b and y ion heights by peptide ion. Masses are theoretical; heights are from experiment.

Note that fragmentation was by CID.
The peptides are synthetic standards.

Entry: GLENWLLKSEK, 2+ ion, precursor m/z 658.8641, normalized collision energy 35
m/z=276.155; ab=60; ann=y2
m/z=300.155; ab=180; ann=b3
m/z=359.229; ab=20; ann=y6^2+
m/z=363.187; ab=999; ann=y3
m/z=414.198; ab=10; ann=b4
m/z=491.282; ab=20; ann=y4
m/z=509.290; ab=280; ann=y8^2+
m/z=573.811; ab=519; ann=y9^2+
m/z=585.811; ab=20; ann=b10^2+
m/z=600.278; ab=150; ann=b5
m/z=604.366; ab=20; ann=y5
m/z=630.353; ab=220; ann=y10^2+
m/z=713.362; ab=150; ann=b6
m/z=717.451; ab=20; ann=y6
m/z=954.541; ab=949; ann=b8
m/z=1017.573; ab=839; ann=y8
m/z=1041.573; ab=100; ann=b9
m/z=1146.615; ab=160; ann=y9
m/z=1170.615; ab=210; ann=b10

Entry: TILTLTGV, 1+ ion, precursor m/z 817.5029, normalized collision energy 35
m/z=276.155; ab=86; ann=y3
m/z=328.223; ab=57; ann=b3
m/z=389.239; ab=86; ann=y4
m/z=429.271; ab=200; ann=b4
m/z=490.287; ab=314; ann=y5
m/z=542.355; ab=457; ann=b5
m/z=603.371; ab=428; ann=y6
m/z=643.403; ab=856; ann=b6
m/z=700.424; ab=999; ann=b7

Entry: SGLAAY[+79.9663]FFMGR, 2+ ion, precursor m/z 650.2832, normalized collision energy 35
m/z=232.140; ab=200; ann=y2
m/z=258.145; ab=170; ann=b3
m/z=329.182; ab=220; ann=b4
m/z=363.181; ab=230; ann=y3
m/z=400.219; ab=190; ann=b5
m/z=486.196; ab=60; ann=y7^2+
m/z=510.249; ab=200; ann=y4
m/z=521.714; ab=639; ann=y8^2+
m/z=578.256; ab=230; ann=y9^2+
m/z=606.767; ab=70; ann=y10^2+
m/z=643.249; ab=130; ann=b6
m/z=657.318; ab=300; ann=y5
m/z=790.317; ab=140; ann=b7
m/z=900.347; ab=739; ann=y6
m/z=937.386; ab=190; ann=b8
m/z=971.385; ab=999; ann=y7
m/z=1042.422; ab=509; ann=y8
m/z=1068.426; ab=400; ann=b9
m/z=1125.448; ab=60; ann=b10

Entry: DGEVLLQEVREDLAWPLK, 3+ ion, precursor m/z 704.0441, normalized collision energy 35
m/z=260.197; ab=20; ann=y2
m/z=302.098; ab=130; ann=b3
m/z=357.250; ab=190; ann=y3
m/z=401.167; ab=150; ann=b4
m/z=421.742; ab=20; ann=y7^2+
m/z=486.263; ab=20; ann=y8^2+
m/z=514.251; ab=140; ann=b5
m/z=543.329; ab=490; ann=y4
m/z=564.314; ab=200; ann=y9^2+
m/z=570.306; ab=120; ann=b10^2+
m/z=613.848; ab=90; ann=y10^2+
m/z=614.366; ab=430; ann=y5
m/z=627.335; ab=110; ann=b6
m/z=634.828; ab=80; ann=b11^2+
m/z=678.370; ab=120; ann=y11^2+
m/z=692.341; ab=430; ann=b12^2+
m/z=727.450; ab=160; ann=y6
m/z=742.399; ab=280; ann=y12^2+
m/z=748.883; ab=380; ann=b13^2+
m/z=755.393; ab=50; ann=b7
m/z=784.402; ab=979; ann=b14^2+
m/z=798.941; ab=679; ann=y13^2+
m/z=842.477; ab=40; ann=y7
m/z=855.483; ab=999; ann=y14^2+
m/z=877.441; ab=430; ann=b15^2+
m/z=884.436; ab=100; ann=b8
m/z=905.017; ab=649; ann=y15^2+
m/z=925.968; ab=50; ann=b16^2+
m/z=969.538; ab=40; ann=y16^2+
m/z=971.520; ab=80; ann=y8
m/z=982.510; ab=60; ann=b17^2+
m/z=983.504; ab=190; ann=b9
m/z=1383.675; ab=30; ann=b12
m/z=1567.796; ab=20; ann=b14

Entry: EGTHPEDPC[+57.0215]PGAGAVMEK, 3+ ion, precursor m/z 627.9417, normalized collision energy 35
m/z=276.155; ab=10; ann=y2
m/z=407.196; ab=30; ann=y3
m/z=425.178; ab=10; ann=b4
m/z=430.221; ab=999; ann=y9^2+
m/z=432.180; ab=150; ann=b8^2+
m/z=506.264; ab=30; ann=y4
m/z=510.236; ab=10; ann=y10^2+
m/z=512.195; ab=559; ann=b9^2+
m/z=558.762; ab=170; ann=y11^2+
m/z=560.722; ab=60; ann=b10^2+
m/z=577.301; ab=30; ann=y5
m/z=589.233; ab=90; ann=b11^2+
m/z=616.276; ab=80; ann=y12^2+
m/z=634.323; ab=140; ann=y6
m/z=653.262; ab=20; ann=b13^2+
m/z=688.780; ab=20; ann=b14^2+
m/z=705.360; ab=80; ann=y7
m/z=729.324; ab=40; ann=y14^2+
m/z=738.315; ab=30; ann=b15^2+
m/z=762.381; ab=80; ann=y8
m/z=766.300; ab=90; ann=b7
m/z=803.835; ab=20; ann=b16^2+
m/z=848.377; ab=20; ann=y16^2+
m/z=859.434; ab=709; ann=y9
m/z=863.353; ab=20; ann=b8
m/z=868.356; ab=20; ann=b17^2+
m/z=1023.384; ab=290; ann=b9

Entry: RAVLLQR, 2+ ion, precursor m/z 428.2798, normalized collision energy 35
m/z=175.119; ab=529; ann=y1
m/z=228.146; ab=200; ann=b2
m/z=277.195; ab=40; ann=b5^2+
m/z=303.178; ab=110; ann=y2
m/z=314.711; ab=190; ann=y5^2+
m/z=327.214; ab=180; ann=b3
m/z=341.224; ab=30; ann=b6^2+
m/z=350.229; ab=40; ann=y6^2+
m/z=416.262; ab=110; ann=y3
m/z=440.298; ab=400; ann=b4
m/z=529.346; ab=190; ann=y4
m/z=553.382; ab=739; ann=b5
m/z=628.414; ab=749; ann=y5
m/z=681.441; ab=999; ann=b6
m/z=699.451; ab=689; ann=y6

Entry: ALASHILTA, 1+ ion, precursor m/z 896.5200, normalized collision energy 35
m/z=480.257; ab=170; ann=b5
m/z=554.330; ab=30; ann=y5
m/z=593.341; ab=999; ann=b6
m/z=641.362; ab=50; ann=y6
m/z=706.425; ab=819; ann=b7
m/z=712.399; ab=40; ann=y7
m/z=807.472; ab=729; ann=b8
m/z=825.483; ab=10; ann=y8

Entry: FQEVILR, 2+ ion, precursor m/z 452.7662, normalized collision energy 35
m/z=175.119; ab=50; ann=y1
m/z=276.134; ab=470; ann=b2
m/z=288.203; ab=80; ann=y2
m/z=379.232; ab=50; ann=y6^2+
m/z=401.287; ab=130; ann=y3
m/z=405.177; ab=120; ann=b3
m/z=500.355; ab=210; ann=y4
m/z=504.245; ab=50; ann=b4
m/z=617.329; ab=20; ann=b5
m/z=629.398; ab=999; ann=y5
m/z=730.413; ab=20; ann=b6
m/z=757.457; ab=20; ann=y6

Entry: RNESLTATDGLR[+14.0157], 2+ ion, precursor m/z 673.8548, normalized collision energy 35
m/z=271.151; ab=20; ann=b2
m/z=359.240; ab=609; ann=y3
m/z=400.194; ab=70; ann=b3
m/z=474.267; ab=10; ann=y4
m/z=487.226; ab=10; ann=b4
m/z=523.249; ab=10; ann=b10^2+
m/z=575.315; ab=10; ann=y5
m/z=600.310; ab=30; ann=b5
m/z=646.352; ab=50; ann=y6
m/z=701.358; ab=20; ann=b6
m/z=747.400; ab=30; ann=y7
m/z=772.395; ab=30; ann=b7
m/z=860.484; ab=30; ann=y8
m/z=873.442; ab=30; ann=b8
m/z=947.516; ab=140; ann=y9
m/z=988.469; ab=999; ann=b9
m/z=1045.491; ab=60; ann=b10
m/z=1076.558; ab=30; ann=y10
m/z=1158.575; ab=150; ann=b11
m/z=1190.601; ab=80; ann=y11

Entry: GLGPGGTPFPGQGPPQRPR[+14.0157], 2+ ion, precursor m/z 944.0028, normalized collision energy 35
m/z=286.187; ab=60; ann=y2
m/z=325.187; ab=20; ann=b4
m/z=382.208; ab=40; ann=b5
m/z=439.230; ab=130; ann=b6
m/z=442.288; ab=90; ann=y3
m/z=503.781; ab=539; ann=y9^2+
m/z=540.278; ab=140; ann=b7
m/z=552.307; ab=340; ann=y10^2+
m/z=570.347; ab=100; ann=y4
m/z=637.330; ab=140; ann=b8
m/z=667.400; ab=60; ann=y5
m/z=674.368; ab=919; ann=y12^2+
m/z=724.891; ab=200; ann=y13^2+
m/z=753.402; ab=200; ann=y14^2+
m/z=764.453; ab=350; ann=y6
m/z=781.913; ab=230; ann=y15^2+
m/z=784.399; ab=180; ann=b9
m/z=801.413; ab=60; ann=b17^2+
m/z=821.474; ab=999; ann=y7
m/z=830.439; ab=559; ann=y16^2+
m/z=849.939; ab=320; ann=b18^2+
m/z=858.950; ab=869; ann=y17^2+
m/z=881.452; ab=110; ann=b10
m/z=915.492; ab=849; ann=y18^2+
m/z=938.473; ab=10; ann=b11
m/z=1006.554; ab=30; ann=y9
m/z=1066.532; ab=150; ann=b12
m/z=1103.607; ab=390; ann=y10
m/z=1123.553; ab=110; ann=b13
m/z=1220.606; ab=30; ann=b14
m/z=1250.675; ab=100; ann=y11
m/z=1317.659; ab=100; ann=b15
m/z=1347.728; ab=320; ann=y12
m/z=1445.717; ab=100; ann=b16
m/z=1448.776; ab=30; ann=y13
m/z=1505.797; ab=100; ann=y14
m/z=1562.819; ab=10; ann=y15
m/z=1601.818; ab=240; ann=b17
m/z=1698.871; ab=110; ann=b18
m/z=1716.893; ab=200; ann=y17

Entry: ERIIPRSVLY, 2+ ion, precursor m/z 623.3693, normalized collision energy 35
m/z=286.151; ab=60; ann=b2
m/z=295.165; ab=30; ann=y2
m/z=319.187; ab=10; ann=y5^2+
m/z=383.240; ab=80; ann=b6^2+
m/z=426.756; ab=30; ann=b7^2+
m/z=476.290; ab=70; ann=b8^2+
m/z=512.319; ab=80; ann=b4
m/z=532.832; ab=210; ann=b9^2+
m/z=558.848; ab=999; ann=y9^2+
m/z=609.372; ab=20; ann=b5
m/z=734.420; ab=170; ann=y6
m/z=847.504; ab=70; ann=y7
m/z=951.573; ab=20; ann=b8
m/z=960.588; ab=140; ann=y8